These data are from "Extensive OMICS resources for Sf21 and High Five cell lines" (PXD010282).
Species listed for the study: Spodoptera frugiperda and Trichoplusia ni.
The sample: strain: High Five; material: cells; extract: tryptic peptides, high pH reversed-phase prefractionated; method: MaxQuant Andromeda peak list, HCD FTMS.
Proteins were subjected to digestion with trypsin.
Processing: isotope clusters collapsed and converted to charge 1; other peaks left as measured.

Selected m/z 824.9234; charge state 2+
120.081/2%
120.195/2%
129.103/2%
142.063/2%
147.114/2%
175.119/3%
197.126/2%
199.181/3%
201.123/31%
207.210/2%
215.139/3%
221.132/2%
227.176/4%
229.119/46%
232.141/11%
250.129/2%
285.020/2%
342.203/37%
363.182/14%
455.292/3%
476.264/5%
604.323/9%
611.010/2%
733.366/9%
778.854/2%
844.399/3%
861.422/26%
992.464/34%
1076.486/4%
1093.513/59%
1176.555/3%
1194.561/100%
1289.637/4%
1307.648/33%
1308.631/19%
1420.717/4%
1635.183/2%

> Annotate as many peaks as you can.
175.119 y1, 232.141 y2, 363.182 y3, 476.264 y4, 604.323 y5, 733.366 y6, 861.422 y7, 992.464 y8, 1093.513 y9, 1194.561 y10, 1307.648 y11, 1420.717 y12, 229.119 b2, 342.203 b3, 455.292 b4, 844.399 y7-NH3, 1076.486 y9-NH3, 1176.555 y10-H2O, 1289.637 y11-H2O, 201.123 a2, 197.126 int LT-H2O, 199.181 int II-CO, 215.139 int LT, 227.176 int II

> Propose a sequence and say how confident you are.
* DIILTTMQEQLMGR - 99%

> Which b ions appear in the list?
b2, b3 and b4.

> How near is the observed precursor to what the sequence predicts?
Expected m/z 824.9235; deviation -0.1 ppm.